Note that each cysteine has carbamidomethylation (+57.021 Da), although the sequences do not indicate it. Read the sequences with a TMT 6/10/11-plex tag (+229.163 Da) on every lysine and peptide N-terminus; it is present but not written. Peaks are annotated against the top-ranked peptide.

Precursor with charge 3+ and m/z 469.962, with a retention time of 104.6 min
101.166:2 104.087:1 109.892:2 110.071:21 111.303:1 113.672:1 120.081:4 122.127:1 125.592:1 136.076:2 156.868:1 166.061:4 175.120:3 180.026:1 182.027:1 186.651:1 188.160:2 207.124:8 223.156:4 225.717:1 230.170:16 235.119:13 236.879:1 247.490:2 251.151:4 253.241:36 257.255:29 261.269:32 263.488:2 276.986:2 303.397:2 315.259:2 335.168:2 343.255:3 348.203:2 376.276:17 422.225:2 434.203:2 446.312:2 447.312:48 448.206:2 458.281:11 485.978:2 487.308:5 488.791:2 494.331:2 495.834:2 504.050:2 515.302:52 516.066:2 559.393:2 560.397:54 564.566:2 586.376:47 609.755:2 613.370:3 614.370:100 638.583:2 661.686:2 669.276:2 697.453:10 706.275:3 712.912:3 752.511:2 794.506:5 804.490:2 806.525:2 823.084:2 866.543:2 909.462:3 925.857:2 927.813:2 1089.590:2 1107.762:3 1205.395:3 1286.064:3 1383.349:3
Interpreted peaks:
y1 376.276
y2 447.312
y3 560.397
y4 697.453
y5 794.506
b1 343.255
b2 458.281
b3 515.302
b4 614.370
a1 315.259
a3 487.308
a4 586.376
internal PH-CO 207.124
internal HL-CO 223.156
internal PH 235.119
internal HL 251.151
internal PHL 348.203
H immonium 110.071
cleaved tag 230.170
First choice: LDGVPHLAK (confidence 99%)
Mods: only the fixed ones
Monoisotopic mass: 1406.8651 Da
Explained intensity: 67%
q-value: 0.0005
Observed mass: 1406.864 Da

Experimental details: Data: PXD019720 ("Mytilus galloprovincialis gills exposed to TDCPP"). Sample species: Mytilus galloprovincialis. Proteins were subjected to digestion with trypsin. Source instrument: LTQ Orbitrap Elite.